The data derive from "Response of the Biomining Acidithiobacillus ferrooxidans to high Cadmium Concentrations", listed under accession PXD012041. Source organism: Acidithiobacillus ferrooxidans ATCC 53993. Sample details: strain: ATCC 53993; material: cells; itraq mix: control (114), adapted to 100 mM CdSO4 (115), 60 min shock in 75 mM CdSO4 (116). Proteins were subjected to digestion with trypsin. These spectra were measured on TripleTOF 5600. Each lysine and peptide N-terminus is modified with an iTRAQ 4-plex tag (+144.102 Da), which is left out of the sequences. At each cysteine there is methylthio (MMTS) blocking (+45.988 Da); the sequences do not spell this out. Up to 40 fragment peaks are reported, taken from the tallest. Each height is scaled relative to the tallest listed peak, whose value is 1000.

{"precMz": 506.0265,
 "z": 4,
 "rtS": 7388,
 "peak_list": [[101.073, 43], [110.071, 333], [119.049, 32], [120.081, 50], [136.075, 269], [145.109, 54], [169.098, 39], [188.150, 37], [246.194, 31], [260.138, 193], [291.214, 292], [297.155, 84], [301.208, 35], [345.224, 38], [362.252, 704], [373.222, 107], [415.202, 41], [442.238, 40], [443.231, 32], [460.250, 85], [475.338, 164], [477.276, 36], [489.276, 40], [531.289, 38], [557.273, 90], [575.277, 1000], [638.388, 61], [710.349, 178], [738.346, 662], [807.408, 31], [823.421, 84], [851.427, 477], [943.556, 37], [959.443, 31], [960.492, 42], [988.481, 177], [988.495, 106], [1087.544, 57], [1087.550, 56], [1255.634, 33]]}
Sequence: DISDYLHVPAQYLAK - 99%
Chemical formula: C88[13C]6H145N21[15N]2O26; Monoisotopic mass: 2020.0873 Da; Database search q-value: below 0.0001; Neutral mass: 2020.077 Da; Order taken from the database: P9-A10
Peaks accounted for: 291.214 = y(1); 362.252 = y(2); 475.338 = y(3); 638.388 = y(4); 260.138 = b(1); 373.222 = b(2); 460.250 = b(3); 575.277 = b(4); 738.346 = b(5); 851.427 = b(6); 988.481 = b(7); 1087.550 = b(8); 1255.634 = b(10); 442.238 = b(3)-H2O; 557.273 = b(4)-H2O; 345.224 = a(2); 710.349 = a(5); 960.492 = a(7); 169.098 = internal-PA; 297.155 = internal-PAQ; 110.071 = immonium H; 136.075 = immonium Y; 145.109 = tag ion